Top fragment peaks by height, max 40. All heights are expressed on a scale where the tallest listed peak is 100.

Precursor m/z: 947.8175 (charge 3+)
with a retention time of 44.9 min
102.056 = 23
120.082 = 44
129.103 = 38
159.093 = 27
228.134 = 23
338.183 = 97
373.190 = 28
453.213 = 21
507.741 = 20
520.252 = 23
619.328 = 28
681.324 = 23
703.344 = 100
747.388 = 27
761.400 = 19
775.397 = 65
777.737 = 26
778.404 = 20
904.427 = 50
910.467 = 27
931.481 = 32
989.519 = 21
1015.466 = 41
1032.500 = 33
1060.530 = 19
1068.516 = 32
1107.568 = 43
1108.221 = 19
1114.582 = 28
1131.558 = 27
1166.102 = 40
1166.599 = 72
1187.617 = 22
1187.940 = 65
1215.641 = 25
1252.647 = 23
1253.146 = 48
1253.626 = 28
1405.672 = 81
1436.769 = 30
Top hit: IGWEKFFEKTGIPFTEHLIDDYR
Conf.: probable, 90%
Elemental formula: C135H193N31O37 | Share of listed intensity explained: 44% | Bonds covered: 8 of 22 | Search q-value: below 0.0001 | Order not fixed by the main ion series: I1-K5, F7-I12, P13-T15, H17-L18, I19-D20, Y22-R23
Peak assignments:
y2: 338.183
y3: 453.213
y5: 681.324
y7: 931.481
y8: 1060.530
y11: 1405.672
y11++: 703.344
y18++: 1114.582
b6: 761.400
b12: 1436.769
b21++: 1252.647
y17-NH3++: 1032.500
immonium E: 102.056
immonium F: 120.082
immonium W: 159.093
b21++ isotope: 1253.146

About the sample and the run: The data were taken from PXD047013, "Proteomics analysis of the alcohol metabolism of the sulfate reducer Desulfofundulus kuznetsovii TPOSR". Sampled organism(s): Desulfofundulus sp. TPOSR. Sample conditions: strain: TPOSR (DSM 110707); genome: GCF_011393055.1; material: cells; treatment: lactate (20 mM) as electron donor; time: mid-exponential phase. Digestion: trypsin. The mass spectrometer used was Orbitrap Exploris 480, with HCD as the fragmentation method.